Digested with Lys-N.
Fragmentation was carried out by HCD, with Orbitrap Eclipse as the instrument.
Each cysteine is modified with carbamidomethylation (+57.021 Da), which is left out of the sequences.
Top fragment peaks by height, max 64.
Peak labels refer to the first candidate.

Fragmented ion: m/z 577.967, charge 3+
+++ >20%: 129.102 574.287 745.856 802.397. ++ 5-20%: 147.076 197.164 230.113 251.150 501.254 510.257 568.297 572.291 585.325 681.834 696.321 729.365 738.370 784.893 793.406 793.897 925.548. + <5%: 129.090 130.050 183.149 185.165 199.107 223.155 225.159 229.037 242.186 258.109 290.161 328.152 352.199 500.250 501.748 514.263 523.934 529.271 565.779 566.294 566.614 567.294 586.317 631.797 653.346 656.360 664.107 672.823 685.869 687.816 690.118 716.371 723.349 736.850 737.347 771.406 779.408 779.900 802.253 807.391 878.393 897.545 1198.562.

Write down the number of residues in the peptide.
14 amino acid residues.

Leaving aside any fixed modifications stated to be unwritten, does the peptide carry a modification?
None.

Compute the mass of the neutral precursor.
1730.879 Da [(m/z − 1.00728) × 3].

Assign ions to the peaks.
147.08 [y1 +Q], 574.29 [y9^2], 631.80 [y10^2 +D], 696.32 [y11^2 +E], 745.86 [y12^2 +V], 802.40 [y13^2 +L], 242.19 [b2 +KL], 585.33 [b5 +VED], 793.41 [b13^2], 130.05 [y1-NH3], 258.11 [y2-H2O], 565.78 [y9-NH3^2], 736.85 [y12-H2O^2], 737.35 [y12-NH3^2], 225.16 [b2-NH3], 568.30 [b5-NH3], 784.89 [b13-NH3^2], 572.29 [parent-NH3^3], 514.26 [internal-EDLR]

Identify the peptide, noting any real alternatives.
KLVEDLRTRESEEQ (prob. 0.99)

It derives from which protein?
Glutamate dehydrogenase 1, mitochondrial (GLUD1, P00367), residues 84 to 97.

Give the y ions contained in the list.
y1, y9, y10, y11, y12 and y13.

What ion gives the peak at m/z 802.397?
The annotation at m/z 802.397 is y13^2, which stands for the last 13 residues (LVEDLRTRESEEQ), charge 2+.

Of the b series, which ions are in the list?
b2, b5 and b13.